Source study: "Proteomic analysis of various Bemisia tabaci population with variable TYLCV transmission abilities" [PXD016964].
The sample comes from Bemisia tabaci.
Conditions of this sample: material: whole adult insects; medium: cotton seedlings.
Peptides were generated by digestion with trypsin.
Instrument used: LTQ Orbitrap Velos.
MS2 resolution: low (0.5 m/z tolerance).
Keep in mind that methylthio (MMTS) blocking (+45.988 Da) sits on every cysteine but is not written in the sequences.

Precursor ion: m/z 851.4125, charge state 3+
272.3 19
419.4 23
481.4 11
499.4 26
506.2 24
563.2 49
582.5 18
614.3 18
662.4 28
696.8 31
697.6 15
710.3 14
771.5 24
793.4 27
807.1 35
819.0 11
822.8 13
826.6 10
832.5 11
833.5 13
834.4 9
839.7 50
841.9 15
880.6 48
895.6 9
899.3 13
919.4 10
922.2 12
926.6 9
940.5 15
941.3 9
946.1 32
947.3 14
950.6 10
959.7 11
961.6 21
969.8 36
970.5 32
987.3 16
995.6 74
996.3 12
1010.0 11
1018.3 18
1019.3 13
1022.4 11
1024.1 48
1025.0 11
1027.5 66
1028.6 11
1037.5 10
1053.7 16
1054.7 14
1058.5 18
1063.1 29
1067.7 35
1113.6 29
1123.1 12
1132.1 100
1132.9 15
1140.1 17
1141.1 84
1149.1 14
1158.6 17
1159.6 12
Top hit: GVVATADPAAAFNGVEAAFMVGSM(ox)PR (prob. 0.90)
Mods: oxidation on M24
Calculated monoisotopic mass: 2551.2199 Da
Precursor error: -1.7 ppm
Share of listed intensity explained: 58%
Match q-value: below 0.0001
Organism: Bemisia tabaci
Measured neutral mass: 2551.216 Da
Order not fixed by the main ion series: G1-V3, P8-A17, P25-R26
What each peak is: {"1132.1": "b24-H2O++", "1141.1": "b24++", "995.6": "b21++", "1027.5": "y20++", "563.2": "y5", "880.6": "b19++", "1024.1": "b22++", "969.8": "y19++", "1067.7": "b23++", "807.1": "b18++", "946.1": "b20++", "1063.1": "y21++", "1113.6": "y22++", "662.4": "y6", "793.4": "y7", "499.4": "b6", "506.2": "y4", "771.5": "b17++", "272.3": "y2", "614.3": "b7", "940.5": "y8", "1149.1": "y23++", "941.3": "y8 isotope"}